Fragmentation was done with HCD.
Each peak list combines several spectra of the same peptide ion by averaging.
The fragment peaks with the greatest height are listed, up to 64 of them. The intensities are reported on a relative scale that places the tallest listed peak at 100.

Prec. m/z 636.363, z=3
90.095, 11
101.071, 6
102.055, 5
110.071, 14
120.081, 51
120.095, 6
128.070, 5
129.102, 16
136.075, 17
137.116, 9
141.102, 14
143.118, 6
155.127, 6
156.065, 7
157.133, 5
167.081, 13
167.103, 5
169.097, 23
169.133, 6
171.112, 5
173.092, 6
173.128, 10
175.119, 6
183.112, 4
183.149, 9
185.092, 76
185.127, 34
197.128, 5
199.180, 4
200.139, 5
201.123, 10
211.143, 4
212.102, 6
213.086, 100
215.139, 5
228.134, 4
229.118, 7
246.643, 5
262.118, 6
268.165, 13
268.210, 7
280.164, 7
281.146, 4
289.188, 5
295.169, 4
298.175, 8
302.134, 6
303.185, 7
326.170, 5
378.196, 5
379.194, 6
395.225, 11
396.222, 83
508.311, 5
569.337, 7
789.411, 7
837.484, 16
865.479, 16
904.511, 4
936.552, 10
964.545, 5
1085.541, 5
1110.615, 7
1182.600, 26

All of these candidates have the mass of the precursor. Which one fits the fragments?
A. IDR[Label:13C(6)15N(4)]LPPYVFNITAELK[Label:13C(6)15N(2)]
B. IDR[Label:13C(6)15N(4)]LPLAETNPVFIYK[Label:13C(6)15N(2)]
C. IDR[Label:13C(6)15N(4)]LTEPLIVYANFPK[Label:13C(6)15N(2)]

A, that is, IDR[Label:13C(6)15N(4)]LPPYVFNITAELK[Label:13C(6)15N(2)]. Series b and y, matched ions: 9 for A, 5 for B and 4 for C.

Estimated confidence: 99%
Annotated peaks: y1 +K[Label:13C(6)15N(2)] (155.127), y2 +L (268.210), y5 +TAE (569.337), b2 +ID (229.118), b3 +R[Label:13C(6)15N(4)] (395.225), b4 +L (508.311), b5 2+ +P (303.185), b7 +PY (865.479), b8 +V (964.545), y1-H2O (137.116), b3-NH3 (378.196), a2 (201.123), a7 (837.484), a8 (936.552), imm. E (102.055), imm. F (120.081), imm. Y (136.075)